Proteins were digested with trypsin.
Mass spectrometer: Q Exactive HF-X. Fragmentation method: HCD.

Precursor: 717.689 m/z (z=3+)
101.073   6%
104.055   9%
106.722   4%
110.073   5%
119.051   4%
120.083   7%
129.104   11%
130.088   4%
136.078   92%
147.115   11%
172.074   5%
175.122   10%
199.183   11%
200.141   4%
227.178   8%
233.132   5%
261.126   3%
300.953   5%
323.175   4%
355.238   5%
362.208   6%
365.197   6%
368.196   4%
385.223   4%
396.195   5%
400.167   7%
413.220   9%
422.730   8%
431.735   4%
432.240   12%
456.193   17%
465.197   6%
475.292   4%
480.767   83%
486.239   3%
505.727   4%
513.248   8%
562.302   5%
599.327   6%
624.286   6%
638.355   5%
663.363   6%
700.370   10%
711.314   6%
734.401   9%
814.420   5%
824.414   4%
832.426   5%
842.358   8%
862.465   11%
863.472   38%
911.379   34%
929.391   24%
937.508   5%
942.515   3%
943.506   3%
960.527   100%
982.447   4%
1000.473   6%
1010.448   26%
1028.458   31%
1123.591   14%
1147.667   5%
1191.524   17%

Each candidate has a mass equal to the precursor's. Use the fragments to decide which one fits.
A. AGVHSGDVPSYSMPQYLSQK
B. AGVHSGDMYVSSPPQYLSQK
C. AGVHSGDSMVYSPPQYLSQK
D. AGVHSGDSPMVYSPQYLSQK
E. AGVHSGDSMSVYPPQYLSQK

Chosen: E (AGVHSGDSMSVYPPQYLSQK).

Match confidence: confident
Labelled peaks: 960.527 -> y8, 136.078 -> imm Y, 480.767 -> y8++, 863.472 -> y7, 911.379 -> b10-H2O, 1028.458 -> b11, 1010.448 -> b11-H2O, 929.391 -> b10, 456.193 -> b10-H2O++, 1191.524 -> b12, 1123.591 -> y9, 432.240 -> y7++, 129.104 -> y1-H2O, 147.115 -> y1, 104.055 -> imm M, 842.358 -> b9, 101.073 -> a2, 624.286 -> b7, 599.327 -> int(PPQYL), 465.197 -> b10++, 711.314 -> b8, 365.197 -> b4, 362.208 -> y3, 233.132 -> int(YP-CO), 562.302 -> y9++, 110.073 -> imm H, 638.355 -> y5, 130.088 -> y1-NH3, 475.292 -> y4, 505.727 -> b11-H2O++, 323.175 -> int(PPQ), 200.141 -> a3, 486.239 -> int(YPPQ), 942.515 -> y8-H2O, 943.506 -> y8-NH3, 261.126 -> int(YP)